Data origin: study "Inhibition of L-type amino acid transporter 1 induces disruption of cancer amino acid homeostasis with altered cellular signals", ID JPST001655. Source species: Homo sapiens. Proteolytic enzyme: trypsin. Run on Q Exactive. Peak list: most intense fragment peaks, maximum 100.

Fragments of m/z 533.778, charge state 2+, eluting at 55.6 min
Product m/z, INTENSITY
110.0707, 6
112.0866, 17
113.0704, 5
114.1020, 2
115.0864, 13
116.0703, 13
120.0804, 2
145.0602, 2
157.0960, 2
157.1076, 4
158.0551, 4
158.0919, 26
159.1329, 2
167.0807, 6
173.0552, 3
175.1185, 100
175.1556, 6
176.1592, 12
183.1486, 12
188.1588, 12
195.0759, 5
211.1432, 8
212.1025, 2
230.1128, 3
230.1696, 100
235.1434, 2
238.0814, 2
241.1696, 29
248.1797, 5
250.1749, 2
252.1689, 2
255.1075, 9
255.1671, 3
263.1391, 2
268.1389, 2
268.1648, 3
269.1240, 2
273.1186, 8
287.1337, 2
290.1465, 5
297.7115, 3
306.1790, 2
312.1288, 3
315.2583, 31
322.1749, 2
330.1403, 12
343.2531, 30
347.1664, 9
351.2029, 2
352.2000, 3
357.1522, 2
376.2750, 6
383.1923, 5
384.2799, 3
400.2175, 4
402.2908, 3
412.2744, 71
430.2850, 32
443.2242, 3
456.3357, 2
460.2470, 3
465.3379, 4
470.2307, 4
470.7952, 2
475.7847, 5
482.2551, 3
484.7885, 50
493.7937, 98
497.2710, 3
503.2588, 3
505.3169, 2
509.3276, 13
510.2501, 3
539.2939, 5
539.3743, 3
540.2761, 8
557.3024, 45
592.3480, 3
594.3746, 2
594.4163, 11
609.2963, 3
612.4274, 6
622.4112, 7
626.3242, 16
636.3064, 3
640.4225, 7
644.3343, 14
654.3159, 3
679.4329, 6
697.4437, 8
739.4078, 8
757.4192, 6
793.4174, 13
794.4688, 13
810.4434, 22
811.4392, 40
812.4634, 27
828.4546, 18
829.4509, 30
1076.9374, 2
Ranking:
- [TMT6plex]-IS[Phospho]PLGDR	weak, 50%
- [TMT6plex]-LS[Phospho]PLGDR	weak, 50%
Mass alone cannot separate the I and L versions.
Fragment ions, assuming the first:
230.17	cleaved tag
175.12	y1
412.27	b2-H3PO4
484.79	prec-H3PO4++
557.30	y5
315.26	a1
343.25	b1
158.09	y1-NH3
112.09	imm. R-NH3
626.32	y6-H3PO4
509.33	b3-H3PO4
330.14	y3-NH3
347.17	y3
540.28	y5-NH3
273.12	y2-NH3
622.41	b4-H3PO4
679.43	b5-H3PO4
383.19	int PLGD
539.29	y5-H2O
290.15	y2
157.11	y1-H2O
460.25	y4
510.25	b2
443.22	y4-NH3
268.16	int PLG
482.26	a2